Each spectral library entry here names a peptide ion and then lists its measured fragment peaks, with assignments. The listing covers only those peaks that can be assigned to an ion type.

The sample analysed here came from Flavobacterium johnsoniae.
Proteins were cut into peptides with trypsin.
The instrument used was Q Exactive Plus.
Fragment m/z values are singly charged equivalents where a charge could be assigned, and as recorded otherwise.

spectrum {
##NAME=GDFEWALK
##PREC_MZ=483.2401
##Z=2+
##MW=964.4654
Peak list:
84.045,10.0 [imm E-H2O]
84.081,20.4 [imm K-NH3]
86.097,57.8 [imm L/I]
88.040,2.7 [imm D]
102.055,5.0 [imm E]
120.081,100.0 [imm F]
129.102,19.2 [y1-H2O]
130.086,14.4 [y1-NH3]
145.061,10.9 [a2]
147.113,29.9 [y1]
159.092,10.9 [imm W]
173.056,10.8 [b2]
249.123,9.5 [int. FE-CO]
258.123,4.9 [int. WA]
260.196,15.4 [y2]
277.117,7.1 [int. FE]
331.233,10.3 [y3]
387.164,3.7 [int. EWA]
463.198,3.9 [int. FEW]
517.312,35.5 [y4]
534.233,6.4 [int. FEWA]
646.353,20.1 [y5]
793.420,11.2 [y6]
}
ID confidence: 99%

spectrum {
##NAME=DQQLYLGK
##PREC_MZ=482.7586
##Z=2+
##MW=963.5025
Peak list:
84.045,22.5 [imm Q-NH3]
84.081,60.3 [imm K-NH3]
86.097,100.0 [imm L/I]
88.040,35.4 [a1]
101.071,19.0 [imm Q]
129.102,73.7 [y1-H2O]
130.086,14.5 [y1-NH3]
136.076,46.4 [imm Y]
147.113,43.0 [y1]
186.123,8.5 [y2-H2O]
187.107,10.2 [y2-NH3]
204.134,44.2 [y2]
226.084,4.4 [b2-H2O]
227.066,13.1 [b2-NH3]
244.093,22.1 [b2]
317.217,25.1 [y3]
372.153,9.5 [b3]
480.281,21.3 [y4]
593.360,11.3 [y5]
704.398,13.1 [y6-NH3]
721.421,8.0 [y6]
}
ID confidence: 99%